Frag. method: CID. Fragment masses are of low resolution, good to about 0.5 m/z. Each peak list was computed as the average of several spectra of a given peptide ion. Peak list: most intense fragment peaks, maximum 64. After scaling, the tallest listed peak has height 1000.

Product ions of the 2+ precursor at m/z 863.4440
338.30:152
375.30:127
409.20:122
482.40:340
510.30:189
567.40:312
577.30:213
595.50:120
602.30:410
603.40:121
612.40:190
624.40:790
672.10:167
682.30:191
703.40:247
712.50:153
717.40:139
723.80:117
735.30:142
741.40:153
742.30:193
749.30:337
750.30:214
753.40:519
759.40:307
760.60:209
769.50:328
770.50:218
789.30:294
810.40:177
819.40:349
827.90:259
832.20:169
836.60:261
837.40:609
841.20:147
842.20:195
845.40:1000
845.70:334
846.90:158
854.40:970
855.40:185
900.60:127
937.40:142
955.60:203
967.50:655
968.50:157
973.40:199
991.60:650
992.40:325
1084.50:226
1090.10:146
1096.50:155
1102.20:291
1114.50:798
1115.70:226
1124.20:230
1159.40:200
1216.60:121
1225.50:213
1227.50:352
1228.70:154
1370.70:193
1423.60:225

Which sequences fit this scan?
STNPVLFLTEGGTAYR (confidence 99%)

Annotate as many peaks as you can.
1114.50 → y10+
624.40 → y6+
967.50 → y9+
753.40 → y7+
1227.50 → y11+
769.50 → y14++
567.40 → y5+
759.40 → b7+
1084.50 → b10-H2O+
1115.70 → y10+ iso1
1423.60 → y13+
955.60 → b9-H2O+
1159.40 → b11+
973.40 → b9+
1370.70 → b14-H2O+
742.30 → b7-NH3+
612.40 → b6+
510.30 → y4+
968.50 → y9+ iso1
1096.50 → y10-H2O+
1228.70 → y11+ iso1
741.40 → b7-H2O+
712.50 → y13++
338.30 → y2+
735.30 → y7-H2O+
409.20 → y3+
1216.60 → b12+
595.50 → b6-NH3+

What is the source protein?
Glycerophosphocholine phosphodiesterase gde1 (gde1, Q9C104), residues 1027 to 1042.

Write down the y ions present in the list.
y2, y3, y4, y5, y6, y7, y9, y10, y11, y13 and y14.

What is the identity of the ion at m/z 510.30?
m/z 510.30 is due to y4+, that is, the last 4 residues (TAYR), charge 1+.

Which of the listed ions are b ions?
b6, b7, b9, b11 and b12.